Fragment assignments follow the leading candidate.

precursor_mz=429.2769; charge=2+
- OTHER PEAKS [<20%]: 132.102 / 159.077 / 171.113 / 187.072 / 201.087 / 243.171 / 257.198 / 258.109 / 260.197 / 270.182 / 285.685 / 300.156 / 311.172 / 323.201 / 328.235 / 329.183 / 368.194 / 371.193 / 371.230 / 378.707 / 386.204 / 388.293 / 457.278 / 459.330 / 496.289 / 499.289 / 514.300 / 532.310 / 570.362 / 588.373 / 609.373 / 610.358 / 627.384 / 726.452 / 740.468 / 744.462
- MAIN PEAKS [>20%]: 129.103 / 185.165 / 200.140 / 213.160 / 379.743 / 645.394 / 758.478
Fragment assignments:
- 132.102: y1
- 260.197: y2
- 388.293: y3
- 459.330: y4
- 588.373: y5
- 645.394: y6
- 323.201: y6++
- 758.478: y7
- 379.743: y7++
- 213.160: b2
- 270.182: b3
- 726.452: b7
- 243.171: y2-NH3
- 570.362: y5-H2O
- 285.685: y5-H2O++
- 627.384: y6-H2O
- 740.468: y7-H2O
- 371.230: y7-NH3++
- 185.165: a2
- 159.077: int. GE-CO
- 171.113: int. LG
- 187.072: int. GE
- 200.140: int. AK
- 201.087: int. EA
- 257.198: int. KK
- 258.109: int. GEA
- 300.156: int. LGE
- 311.172: int. EAK-H2O
- 328.235: int. AKK
- 329.183: int. EAK
- 371.193: int. LGEA
- 386.204: int. GEAK
- 457.278: int. EAKK
Rank 1: VLGEAKKL
Conf.: confident, 99%
Monoisotopic mass: 856.5382 Da
Precursor mass error: +1.2 ppm
Intensity explained: 80%
Bonds covered: 7 of 7
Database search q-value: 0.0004
Source protein: Immunoglobulin G-binding protein A (spa, P38507)
Protein positions: 139-146
Species: Staphylococcus aureus
Peptide ends: one end was not made by the enzyme
Order not shown by the fragments: none

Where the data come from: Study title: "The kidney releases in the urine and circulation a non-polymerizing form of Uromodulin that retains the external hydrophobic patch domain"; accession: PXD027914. The origin of the sample is Homo sapiens. Sample conditions: method: Orbitrap Fusion Lumos, chymotrypsin digest, EThcD. Digestion protease: chymotrypsin. Tandem mass spectra were obtained by HCD.